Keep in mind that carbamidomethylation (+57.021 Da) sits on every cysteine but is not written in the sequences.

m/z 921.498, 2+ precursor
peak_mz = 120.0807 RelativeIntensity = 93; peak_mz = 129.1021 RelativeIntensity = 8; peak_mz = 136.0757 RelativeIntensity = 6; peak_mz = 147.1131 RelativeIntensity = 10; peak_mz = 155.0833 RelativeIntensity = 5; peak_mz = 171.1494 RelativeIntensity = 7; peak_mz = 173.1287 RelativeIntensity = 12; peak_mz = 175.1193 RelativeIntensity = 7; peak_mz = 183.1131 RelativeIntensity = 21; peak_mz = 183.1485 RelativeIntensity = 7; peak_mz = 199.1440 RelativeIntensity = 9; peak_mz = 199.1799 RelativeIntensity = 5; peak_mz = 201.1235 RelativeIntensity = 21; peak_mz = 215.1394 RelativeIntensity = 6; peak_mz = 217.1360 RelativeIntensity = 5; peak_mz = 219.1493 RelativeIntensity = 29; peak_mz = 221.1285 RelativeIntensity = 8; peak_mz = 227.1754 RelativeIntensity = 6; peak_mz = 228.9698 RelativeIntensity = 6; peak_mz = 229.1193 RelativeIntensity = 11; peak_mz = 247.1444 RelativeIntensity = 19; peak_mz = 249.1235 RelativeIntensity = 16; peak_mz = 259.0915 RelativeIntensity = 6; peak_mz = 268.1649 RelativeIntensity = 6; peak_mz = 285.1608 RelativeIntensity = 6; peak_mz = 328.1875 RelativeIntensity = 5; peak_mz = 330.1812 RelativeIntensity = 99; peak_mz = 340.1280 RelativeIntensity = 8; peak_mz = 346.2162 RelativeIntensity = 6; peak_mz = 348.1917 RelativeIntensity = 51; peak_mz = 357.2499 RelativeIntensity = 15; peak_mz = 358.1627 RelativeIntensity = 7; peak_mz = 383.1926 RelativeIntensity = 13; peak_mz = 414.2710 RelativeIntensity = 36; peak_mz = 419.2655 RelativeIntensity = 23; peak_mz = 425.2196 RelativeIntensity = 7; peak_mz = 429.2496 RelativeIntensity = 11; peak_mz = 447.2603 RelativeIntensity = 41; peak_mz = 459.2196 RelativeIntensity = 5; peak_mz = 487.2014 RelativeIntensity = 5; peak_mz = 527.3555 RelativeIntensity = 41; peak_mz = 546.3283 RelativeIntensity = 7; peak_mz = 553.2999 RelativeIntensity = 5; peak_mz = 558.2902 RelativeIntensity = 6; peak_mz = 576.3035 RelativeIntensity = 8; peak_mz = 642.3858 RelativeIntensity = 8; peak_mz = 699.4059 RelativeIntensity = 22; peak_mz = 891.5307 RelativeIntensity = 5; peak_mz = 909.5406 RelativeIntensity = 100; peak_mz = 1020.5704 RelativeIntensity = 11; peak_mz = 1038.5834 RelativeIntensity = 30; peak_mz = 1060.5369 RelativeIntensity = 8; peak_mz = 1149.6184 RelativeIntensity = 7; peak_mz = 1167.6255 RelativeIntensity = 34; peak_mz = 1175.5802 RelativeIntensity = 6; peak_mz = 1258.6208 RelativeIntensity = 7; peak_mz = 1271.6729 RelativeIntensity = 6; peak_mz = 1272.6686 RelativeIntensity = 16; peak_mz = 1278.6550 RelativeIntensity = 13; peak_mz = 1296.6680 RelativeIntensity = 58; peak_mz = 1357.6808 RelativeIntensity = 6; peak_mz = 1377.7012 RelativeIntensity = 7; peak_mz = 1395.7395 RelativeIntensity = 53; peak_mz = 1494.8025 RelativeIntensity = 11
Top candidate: VTFVVEEEPLGDLGPLK, probability 99%
PTMs: none
Formula: C85H136N18O27
Calculated mass: 1840.9822 Da
Assigned peaks: y1 (147.1131) | y3 (357.2499) | y4 (414.2710) | y5 (527.3555) | y6 (642.3858) | y7 (699.4059) | y9 (909.5406) | y10 (1038.5834) | y11 (1167.6255) | y12 (1296.6680) | y13 (1395.7395) | y14 (1494.8025) | b2 (201.1235) | b3 (348.1917) | b4 (447.2603) | b5 (546.3283) | y1-18 (129.1021) | y9-18 (891.5307) | y10-18 (1020.5704) | y11-18 (1149.6184) | y12-18 (1278.6550) | b2-18 (183.1131) | b3-18 (330.1812) | b4-18 (429.2496) | a2 (173.1287) | a4 (419.2655) | GP internal (155.0833) | VV-28 internal (171.1494) | VV internal (199.1440) | FV-28 internal (219.1493) | TF-28 internal (221.1285) | VE internal (229.1193) | FV internal (247.1444) | TF internal (249.1235) | EE internal (259.0915) | PLG internal (268.1649) | VVE internal (328.1875) | VEE internal (358.1627) | PLGD internal (383.1926) | VEEE internal (487.2014) | PLGDLG internal (553.2999) | immonium F (120.0807)

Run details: The proteins underwent trypsin digestion. Fragment spectra were generated by HCD and measured on Orbitrap Exploris 480.